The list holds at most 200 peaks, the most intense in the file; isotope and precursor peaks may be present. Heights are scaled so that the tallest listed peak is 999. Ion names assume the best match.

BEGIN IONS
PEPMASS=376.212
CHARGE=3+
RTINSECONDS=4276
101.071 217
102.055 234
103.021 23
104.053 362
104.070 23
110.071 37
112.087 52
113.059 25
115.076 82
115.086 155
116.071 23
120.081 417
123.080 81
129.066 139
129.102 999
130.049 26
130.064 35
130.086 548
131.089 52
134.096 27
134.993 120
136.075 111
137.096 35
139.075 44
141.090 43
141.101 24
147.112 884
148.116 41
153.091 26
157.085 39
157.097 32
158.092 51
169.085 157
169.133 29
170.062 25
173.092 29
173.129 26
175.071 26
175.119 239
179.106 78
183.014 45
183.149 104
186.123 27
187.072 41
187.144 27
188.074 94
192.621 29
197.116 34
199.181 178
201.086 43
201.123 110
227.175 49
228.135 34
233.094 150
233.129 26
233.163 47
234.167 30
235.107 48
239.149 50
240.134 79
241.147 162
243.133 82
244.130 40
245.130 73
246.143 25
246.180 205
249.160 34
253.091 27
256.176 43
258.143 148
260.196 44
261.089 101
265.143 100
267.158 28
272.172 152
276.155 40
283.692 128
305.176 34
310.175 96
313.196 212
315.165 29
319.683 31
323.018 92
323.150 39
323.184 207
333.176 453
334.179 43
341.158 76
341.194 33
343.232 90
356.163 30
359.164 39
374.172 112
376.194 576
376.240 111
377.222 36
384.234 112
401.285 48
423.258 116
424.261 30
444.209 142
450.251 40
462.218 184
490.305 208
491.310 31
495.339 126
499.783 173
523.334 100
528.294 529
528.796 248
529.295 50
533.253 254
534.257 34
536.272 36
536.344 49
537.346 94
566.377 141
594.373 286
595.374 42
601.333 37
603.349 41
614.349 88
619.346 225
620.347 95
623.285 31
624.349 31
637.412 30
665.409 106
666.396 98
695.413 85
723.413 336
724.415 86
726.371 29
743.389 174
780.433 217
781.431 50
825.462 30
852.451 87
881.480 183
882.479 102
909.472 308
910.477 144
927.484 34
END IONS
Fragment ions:
| m/z | ion |
|---|---|
| 129.102 | y1-H2O |
| 147.112 | y1 |
| 130.086 | y1-NH3 |
| 528.294 | y10^2+ |
| 333.176 | y3 |
| 594.373 | b6 |
| 533.253 | y5 |
| 528.796 | y10^2+ iso1 |
| 102.055 | imm. E |
| 101.071 | a2 |
| 313.196 | int. GVR |
| 462.218 | y4 |
| 881.480 | y8-H2O |
| 743.389 | y7 |
| 499.783 | y9^2+ |
| 241.147 | b5^2+ |
| 258.143 | y2-H2O |
| 444.209 | y4-H2O |
| 566.377 | a6 |
| 129.066 | b2 |
| 384.234 | b4 |
| 665.409 | b7 |
| 882.479 | y8-H2O iso1 |
| 131.089 | y1-NH3 iso1 |
| 112.087 | imm. R-NH3 |
| 529.295 | y10^2+ iso2 |
| 334.179 | y3 iso1 |
| 595.374 | b6 iso1 |
| 148.116 | y1 iso1 |
| 450.251 | y8^2+ |
| 276.155 | y2 |
| 228.135 | b3 |
| 534.257 | y5 iso1 |
| 637.412 | a7 |
| 726.371 | y7-NH3 |
| 315.165 | y3-H2O |
| 192.621 | b4^2+ |
Candidate sequences:
#1 AGVRPIAEGEK 0.99
PTMs: none | Formula: C48H83N15O16 | Theoretical neutral mass: 1125.6142 Da | Intensity explained: 44% | Bond coverage: 10 of 10 | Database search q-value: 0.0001 | Observed mass: 1125.614 Da | Stretches of unproven order: none

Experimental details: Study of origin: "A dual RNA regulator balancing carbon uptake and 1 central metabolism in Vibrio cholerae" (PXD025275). The sample comes from Vibrio cholerae O1 biovar El Tor str. N16961. The sample: material: cell lysate immunoprecipitate; genotype: wild type with empty vector control; treatment: anti-FLAG pull-down; medium: LB; time: mid-log phase. Peptides were produced with trypsin as the protease. Spectra were acquired by HCD fragmentation; the instrument was Q Exactive Plus.